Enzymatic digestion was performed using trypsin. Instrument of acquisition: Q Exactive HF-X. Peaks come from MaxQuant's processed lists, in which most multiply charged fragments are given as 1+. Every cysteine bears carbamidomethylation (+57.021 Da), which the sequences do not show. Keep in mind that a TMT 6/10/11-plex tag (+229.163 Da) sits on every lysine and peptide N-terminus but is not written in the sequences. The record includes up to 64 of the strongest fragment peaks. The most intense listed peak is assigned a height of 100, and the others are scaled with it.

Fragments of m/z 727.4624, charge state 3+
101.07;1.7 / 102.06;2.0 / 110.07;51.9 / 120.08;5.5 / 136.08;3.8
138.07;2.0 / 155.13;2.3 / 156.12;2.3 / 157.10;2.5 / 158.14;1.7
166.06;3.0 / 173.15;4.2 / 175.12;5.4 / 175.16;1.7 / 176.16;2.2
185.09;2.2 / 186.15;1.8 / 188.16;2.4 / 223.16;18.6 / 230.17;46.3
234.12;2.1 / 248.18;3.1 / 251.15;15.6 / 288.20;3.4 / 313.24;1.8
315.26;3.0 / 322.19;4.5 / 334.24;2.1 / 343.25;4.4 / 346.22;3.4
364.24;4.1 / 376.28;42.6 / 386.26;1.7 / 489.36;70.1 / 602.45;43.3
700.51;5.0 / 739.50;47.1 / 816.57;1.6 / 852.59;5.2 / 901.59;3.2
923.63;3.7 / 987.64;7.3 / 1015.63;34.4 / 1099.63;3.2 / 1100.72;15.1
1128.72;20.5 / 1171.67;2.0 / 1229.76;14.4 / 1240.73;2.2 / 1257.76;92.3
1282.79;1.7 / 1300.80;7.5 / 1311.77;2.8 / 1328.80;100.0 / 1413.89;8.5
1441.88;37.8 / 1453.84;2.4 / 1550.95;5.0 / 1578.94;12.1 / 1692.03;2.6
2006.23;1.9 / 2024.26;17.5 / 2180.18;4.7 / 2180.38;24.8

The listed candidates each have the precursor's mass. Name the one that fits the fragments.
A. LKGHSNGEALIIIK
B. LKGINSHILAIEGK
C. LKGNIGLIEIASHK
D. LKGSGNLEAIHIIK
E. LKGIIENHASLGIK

Answer: D (LKGSGNLEAIHIIK).

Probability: 99%
Fragment assignments:
mz,ion
376.28,y1
489.36,y2
602.45,y3
739.50,y4
852.59,y5
923.63,y6
343.25,b1
700.51,b2
901.59,b5
1015.63,b6
1128.72,b7
1257.76,b8
1328.80,b9
1441.88,b10
1578.94,b11
1692.03,b12
1240.73,b8-NH3
1311.77,b9-NH3
315.26,a1
987.64,a6
1100.72,a7
1229.76,a8
1300.80,a9
1413.89,a10
1550.95,a11
2180.38,parent
223.16,internal-IH-CO
251.15,internal-IH
322.19,internal-AIH
364.24,internal-IHI
102.06,imm. E
110.07,imm. H
230.17,whole tag